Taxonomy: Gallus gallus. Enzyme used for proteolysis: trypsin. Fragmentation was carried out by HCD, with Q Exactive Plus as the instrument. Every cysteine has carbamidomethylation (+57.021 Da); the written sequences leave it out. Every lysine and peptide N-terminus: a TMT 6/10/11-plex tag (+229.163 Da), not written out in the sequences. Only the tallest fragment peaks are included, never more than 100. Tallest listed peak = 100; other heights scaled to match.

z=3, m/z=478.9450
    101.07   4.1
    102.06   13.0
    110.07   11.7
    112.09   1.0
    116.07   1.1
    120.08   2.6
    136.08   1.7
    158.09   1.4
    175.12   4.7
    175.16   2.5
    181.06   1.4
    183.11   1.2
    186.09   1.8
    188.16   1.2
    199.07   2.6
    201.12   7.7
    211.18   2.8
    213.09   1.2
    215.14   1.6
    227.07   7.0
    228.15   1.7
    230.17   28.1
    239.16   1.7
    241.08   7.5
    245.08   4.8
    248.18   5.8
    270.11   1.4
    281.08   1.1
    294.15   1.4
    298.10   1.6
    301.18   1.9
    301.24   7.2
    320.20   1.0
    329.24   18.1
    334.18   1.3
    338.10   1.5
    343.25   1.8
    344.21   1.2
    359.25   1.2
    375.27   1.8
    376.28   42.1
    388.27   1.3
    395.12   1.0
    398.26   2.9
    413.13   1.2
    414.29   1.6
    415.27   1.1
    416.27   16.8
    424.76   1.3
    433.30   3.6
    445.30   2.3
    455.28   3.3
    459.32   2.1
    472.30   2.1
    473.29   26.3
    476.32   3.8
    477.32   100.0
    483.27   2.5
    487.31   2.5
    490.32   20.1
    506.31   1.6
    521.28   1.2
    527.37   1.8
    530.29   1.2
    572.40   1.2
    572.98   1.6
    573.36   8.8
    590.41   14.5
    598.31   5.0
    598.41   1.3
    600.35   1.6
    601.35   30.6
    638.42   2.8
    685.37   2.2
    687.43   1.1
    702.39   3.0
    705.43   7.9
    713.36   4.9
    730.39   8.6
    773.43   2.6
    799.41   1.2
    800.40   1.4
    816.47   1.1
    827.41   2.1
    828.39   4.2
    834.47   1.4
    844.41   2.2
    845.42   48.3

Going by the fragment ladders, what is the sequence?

The 3+ precursor ion, m/z 478.9450, has neutral mass 1433.813 Da.

Start at 19.018 (water plus a proton) and follow the y series from the C-terminus:
y1 376.28: +357.26 = K(+229.16)
y2 477.32: +101.04 = T
y3 590.41: +113.09 = L/I
y4 705.43: +115.02 = D
y5 834.47: +129.04 = E
Taking the last y ion from MH+ leaves 600.35 = a gap that this step does not resolve

b ions: N-terminus first, starting mass one proton (1.007):
b1 329.24: +328.23 = V with the terminal +229.16
b2 416.27: +87.03 = S
b3 473.29: +57.02 = G
b4 601.35: +128.06 = Q
b5 730.39: +129.04 = E
b6 845.42: +115.03 = D
From: last b ion; to: whole peptide (MH+ - H2O); difference: 571.39 = a gap that this step does not resolve

We match the spectrum to VSGQEDITK, calculated mass 1433.813 Da. The mass differences alone cannot distinguish L from I.

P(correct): 99%
Fragment annotation: y1 = 376.28 | y2 = 477.32 | y2++ = 239.16 | y3 = 590.41 | y4 = 705.43 | y5 = 834.47 | b1 = 329.24 | b2 = 416.27 | b3 = 473.29 | b4 = 601.35 | b5 = 730.39 | b6 = 845.42 | y1-NH3 = 359.25 | y3-H2O = 572.40 | y4-H2O = 687.43 | y4-H2O++ = 344.21 | y5-H2O = 816.47 | b2-H2O = 398.26 | b3-H2O = 455.28 | b5-NH3 = 713.36 | b6-H2O = 827.41 | b6-NH3 = 828.39 | a1 = 301.24 | a2 = 388.27 | a3 = 445.30 | a4 = 573.36 | a5 = 702.39 | internal GQ-CO = 158.09 | internal GQ = 186.09 | internal IT = 215.14 | internal ED-H2O = 227.07 | internal ED = 245.08 | Q immonium = 101.07 | E immonium = 102.06 | intact tag = 230.17